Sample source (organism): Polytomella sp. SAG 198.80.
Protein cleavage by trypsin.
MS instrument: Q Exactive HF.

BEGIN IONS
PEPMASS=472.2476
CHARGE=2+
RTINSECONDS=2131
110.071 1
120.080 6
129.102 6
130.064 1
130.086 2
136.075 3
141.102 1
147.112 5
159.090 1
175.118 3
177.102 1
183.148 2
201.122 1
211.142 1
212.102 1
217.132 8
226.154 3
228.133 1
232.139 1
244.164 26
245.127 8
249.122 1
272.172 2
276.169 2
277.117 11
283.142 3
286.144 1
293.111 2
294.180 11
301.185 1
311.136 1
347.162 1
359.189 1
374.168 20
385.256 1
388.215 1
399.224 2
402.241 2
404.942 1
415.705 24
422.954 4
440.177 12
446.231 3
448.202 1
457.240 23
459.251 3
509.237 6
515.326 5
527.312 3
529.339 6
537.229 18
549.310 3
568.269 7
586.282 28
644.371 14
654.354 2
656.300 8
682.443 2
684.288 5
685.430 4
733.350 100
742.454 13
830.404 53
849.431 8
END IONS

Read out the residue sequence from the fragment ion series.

Since the precursor at m/z 472.2476 has charge 2+, its neutral mass is 942.481 Da.

Reading the y ions from the C-terminus, with water plus a proton (19.018) as the start:
y1 147.112: +128.094 = K
y2 294.180: +147.068 = F
y3 457.240: +163.060 = Y
y4 586.282: +129.042 = E
y5 733.350: +147.068 = F
y6 830.404: +97.054 = P
How far from the last y ion to MH+? 113.08 = L/I

The peptide that matches is LPFEYFK, with a calculated mass of 942.485 Da. The mass differences alone cannot distinguish L from I.

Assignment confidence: near certain
Peak identities: 733.350 is y5, 830.404 is y6, 586.282 is y4, 415.705 is y6²⁺, 457.240 is y3, 374.168 is int. PFE, 537.229 is int. PFEY, 440.177 is int. FEY, 294.180 is y2, 277.117 is int. FE, 217.132 is int. PF-CO, 245.127 is int. PF, 568.269 is y4-H2O, 120.080 is immonium F, 129.102 is y1-H2O, 147.112 is y1, 136.075 is immonium Y, 283.142 is int. YF-CO, 130.086 is y1-NH3, 293.111 is int. EY, 183.148 is a2, 276.169 is y2-H2O, 249.122 is int. FE-CO, 311.136 is int. YF, 211.142 is b2